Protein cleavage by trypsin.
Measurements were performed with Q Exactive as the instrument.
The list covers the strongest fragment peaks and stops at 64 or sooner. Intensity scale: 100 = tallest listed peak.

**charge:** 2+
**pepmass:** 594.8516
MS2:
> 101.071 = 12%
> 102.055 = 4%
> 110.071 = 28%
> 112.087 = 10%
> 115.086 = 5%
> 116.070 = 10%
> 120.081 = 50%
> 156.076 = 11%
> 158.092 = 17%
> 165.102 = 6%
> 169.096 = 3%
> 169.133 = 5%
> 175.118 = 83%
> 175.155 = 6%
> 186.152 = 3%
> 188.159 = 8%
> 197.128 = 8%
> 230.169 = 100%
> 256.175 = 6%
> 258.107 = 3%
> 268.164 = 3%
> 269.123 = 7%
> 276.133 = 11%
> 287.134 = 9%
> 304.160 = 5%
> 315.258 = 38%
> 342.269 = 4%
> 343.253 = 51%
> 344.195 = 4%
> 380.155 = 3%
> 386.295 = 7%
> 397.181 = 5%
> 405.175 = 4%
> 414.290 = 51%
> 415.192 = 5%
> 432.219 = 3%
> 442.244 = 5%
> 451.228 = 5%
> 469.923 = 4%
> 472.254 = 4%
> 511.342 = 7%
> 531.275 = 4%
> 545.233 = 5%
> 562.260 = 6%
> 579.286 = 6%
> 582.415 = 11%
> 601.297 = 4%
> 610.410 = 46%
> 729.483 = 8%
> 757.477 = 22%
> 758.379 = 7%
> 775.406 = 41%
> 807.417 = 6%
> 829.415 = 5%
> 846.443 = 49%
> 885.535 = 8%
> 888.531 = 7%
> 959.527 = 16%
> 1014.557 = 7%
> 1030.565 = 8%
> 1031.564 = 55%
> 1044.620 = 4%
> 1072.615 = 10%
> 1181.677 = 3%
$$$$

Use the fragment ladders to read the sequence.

Precursor m/z 594.8516, charge 2+, neutral mass 1187.689 Da.

From a start of water plus a proton (19.018), the y ions read from the C-terminal end:
y1 175.118: +156.100 = R
y2 304.160: +129.042 = E
y3 432.219: +128.059 = Q
y4 579.286: +147.067 = F
y6 775.406: +196.120 = a gap that could be P + V
y7 846.443: +71.037 = A
How far from the last y ion to MH+? 342.25 = L/I with the terminal +229.16

b series (read from the N-terminus; start 1.007, a proton):
b1 343.253: +342.246 = L/I with the terminal +229.16
b2 414.290: +71.037 = A
b3 511.342: +97.052 = P
b4 610.410: +99.068 = V
b5 757.477: +147.067 = F
b6 885.535: +128.058 = Q
From the final b ion to the whole peptide (MH+ minus water): 285.15 = a gap that could be E + R, or V + W

The match is [TMT6plex]-IAPVFQER (calculated mass 1187.687 Da). Caveat: nothing in these steps tells L from I.

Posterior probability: 99%
Explained peaks:
y1 175.118
y2 304.160
y3 432.219
y4 579.286
y6 775.406
y7 846.443
b1 343.253
b2 414.290
b3 511.342
b4 610.410
b5 757.477
b6 885.535
y1-17 158.092
y2-17 287.134
y3-17 415.192
y4-17 562.260
y6-17 758.379
y7-17 829.415
a1 315.258
a2 386.295
a4 582.415
a5 729.483
int(AP) 169.096
int(PV-28) 169.133
int(PV) 197.128
int(QE) 258.107
int(APV) 268.164
int(FQ) 276.133
int(PVF) 344.195
int(FQE) 405.175
int(PVFQ) 472.254
int(PVFQE) 601.297
imm(Q) 101.071
imm(E) 102.055
imm(R-17) 112.087
imm(F) 120.081
cleaved tag 230.169